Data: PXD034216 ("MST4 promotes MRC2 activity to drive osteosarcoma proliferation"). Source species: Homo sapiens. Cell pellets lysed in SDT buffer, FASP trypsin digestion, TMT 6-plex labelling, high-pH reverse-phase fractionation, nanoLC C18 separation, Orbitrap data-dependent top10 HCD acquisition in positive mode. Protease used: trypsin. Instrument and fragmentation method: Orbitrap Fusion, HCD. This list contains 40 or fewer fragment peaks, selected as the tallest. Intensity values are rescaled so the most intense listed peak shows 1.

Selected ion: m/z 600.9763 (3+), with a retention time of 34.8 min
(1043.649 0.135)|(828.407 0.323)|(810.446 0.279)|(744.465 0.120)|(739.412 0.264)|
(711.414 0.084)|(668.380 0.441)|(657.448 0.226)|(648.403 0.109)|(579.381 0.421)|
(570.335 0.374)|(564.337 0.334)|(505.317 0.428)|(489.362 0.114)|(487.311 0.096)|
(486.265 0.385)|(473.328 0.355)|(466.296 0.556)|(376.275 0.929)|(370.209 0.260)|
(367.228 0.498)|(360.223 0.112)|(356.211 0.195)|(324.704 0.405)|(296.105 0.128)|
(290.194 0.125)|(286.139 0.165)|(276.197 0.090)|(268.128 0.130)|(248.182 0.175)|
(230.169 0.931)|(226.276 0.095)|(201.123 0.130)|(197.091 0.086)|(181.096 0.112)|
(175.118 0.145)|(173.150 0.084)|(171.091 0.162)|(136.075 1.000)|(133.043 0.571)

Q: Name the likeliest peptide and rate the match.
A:
#1 (tmt)-HVLC(cam)AYC(cam)YEK(tmt) 0.99

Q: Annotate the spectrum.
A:
m/z 133.04: Imm-C(cam)
m/z 136.08: Imm-Y
m/z 230.17: whole tag
m/z 290.19: b(3)++
m/z 367.23: b(1)
m/z 370.21: b(4)++
m/z 376.28: y(1)
m/z 466.30: b(2)
m/z 487.31: y(2)-H2O
m/z 505.32: y(2)
m/z 579.38: b(3)
m/z 668.38: y(3)
m/z 711.41: a(4)
m/z 739.41: b(4)
m/z 810.45: b(5)
m/z 828.41: y(4)